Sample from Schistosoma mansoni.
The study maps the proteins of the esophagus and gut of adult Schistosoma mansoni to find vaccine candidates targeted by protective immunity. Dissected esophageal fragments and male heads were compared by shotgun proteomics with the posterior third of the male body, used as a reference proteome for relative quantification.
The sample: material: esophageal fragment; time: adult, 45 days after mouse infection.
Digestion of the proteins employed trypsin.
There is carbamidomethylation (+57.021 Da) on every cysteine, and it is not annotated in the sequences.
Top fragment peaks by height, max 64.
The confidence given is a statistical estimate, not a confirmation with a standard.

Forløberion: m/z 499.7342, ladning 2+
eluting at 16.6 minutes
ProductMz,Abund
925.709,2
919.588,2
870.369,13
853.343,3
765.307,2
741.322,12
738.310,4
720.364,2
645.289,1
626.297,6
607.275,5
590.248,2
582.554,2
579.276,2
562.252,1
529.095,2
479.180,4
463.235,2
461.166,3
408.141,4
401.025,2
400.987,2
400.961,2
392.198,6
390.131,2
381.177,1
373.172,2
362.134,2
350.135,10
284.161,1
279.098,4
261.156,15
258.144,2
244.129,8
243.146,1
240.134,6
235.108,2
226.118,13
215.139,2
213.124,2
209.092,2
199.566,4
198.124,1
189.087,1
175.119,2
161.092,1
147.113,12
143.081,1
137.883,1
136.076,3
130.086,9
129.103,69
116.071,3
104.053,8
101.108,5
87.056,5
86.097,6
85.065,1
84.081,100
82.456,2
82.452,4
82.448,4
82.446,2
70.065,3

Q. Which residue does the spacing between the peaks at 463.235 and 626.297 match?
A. With a residue mass of 163.063, tyrosine (Y) matches the gap of 163.062.

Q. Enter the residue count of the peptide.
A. The peptide is 8 residues long.

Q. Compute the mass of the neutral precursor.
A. Evaluating 2 × (m/z − 1.00728) gives 997.454 Da.

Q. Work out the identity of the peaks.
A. 147.11 [y_1 +K], 261.16 [y_2 +N], 392.20 [y_3 +M], 463.24 [y_4 +A], 626.30 [y_5 +Y], 741.32 [y_6 +D], 870.37 [y_7 +E], 258.14 [b_2 +KE], 373.17 [b_3 +D], 607.28 [b_5 +YA], 738.31 [b_6 +M], 129.10 [y_1-H2O], 130.09 [y_1-NH3], 243.15 [y_2-H2O], 244.13 [y_2-NH3], 853.34 [y_7-NH3], 240.13 [b_2-H2O], 590.25 [b_5-NH3], 101.11 [a_1], 579.28 [a_5], 350.14 [internal DYA], 390.13 [internal EDY-H2O], 408.14 [internal EDY], 479.18 [internal EDYA], 84.08 [K-NH3 immonium], 87.06 [N immonium], 104.05 [M immonium], 136.08 [Y immonium]

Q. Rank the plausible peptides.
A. KEDYAMNK (99%)

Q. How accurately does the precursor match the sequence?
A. The mass error is 0.0 ppm, as the calculated m/z is 499.7342.